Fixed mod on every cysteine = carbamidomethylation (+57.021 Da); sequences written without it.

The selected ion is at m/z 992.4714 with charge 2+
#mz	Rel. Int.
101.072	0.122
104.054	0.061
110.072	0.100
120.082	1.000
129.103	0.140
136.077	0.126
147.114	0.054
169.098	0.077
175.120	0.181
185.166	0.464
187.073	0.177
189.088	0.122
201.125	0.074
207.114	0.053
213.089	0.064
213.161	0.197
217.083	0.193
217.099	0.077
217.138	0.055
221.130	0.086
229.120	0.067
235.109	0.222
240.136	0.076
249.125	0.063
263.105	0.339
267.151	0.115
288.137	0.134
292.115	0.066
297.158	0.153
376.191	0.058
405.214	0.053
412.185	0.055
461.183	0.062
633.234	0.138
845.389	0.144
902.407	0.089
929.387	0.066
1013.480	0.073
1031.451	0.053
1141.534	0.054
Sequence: LVGDGCKDPAQVGTFFSEG
ID confidence: 90%
Mods: only the fixed ones | Elemental formula: C86H130N22O30S | Share of listed intensity explained: 48% | Protein: Thioredoxin domain-containing protein 17 (CSKR_101005, A0A8T1M941) | Protein's organism: Clonorchis sinensis | Stretches of unproven order: L1-V2, G3-D8, P9-A10, V12-F16, S17-G19
Peak identities:
- 120.082: immonium F
- 185.166: a2
- 213.161: b2
- 187.073: y2-H2O
- 297.158: int(PAQ)
- 845.389: b8
- 101.072: immonium Q
- 1013.480: b10
- 292.115: y3
- 461.183: int(DGCK)
- 412.185: int(DPAQ)
- 1141.534: b11
- 405.214: int(VGTF)

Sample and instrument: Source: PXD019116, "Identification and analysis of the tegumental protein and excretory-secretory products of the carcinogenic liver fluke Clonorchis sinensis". The study's record names Rattus norvegicus and Clonorchis sinensis. Experimental condition: time: adult stage. The sample was digested using trypsin. What were the spectra measured on? LTQ Orbitrap Elite.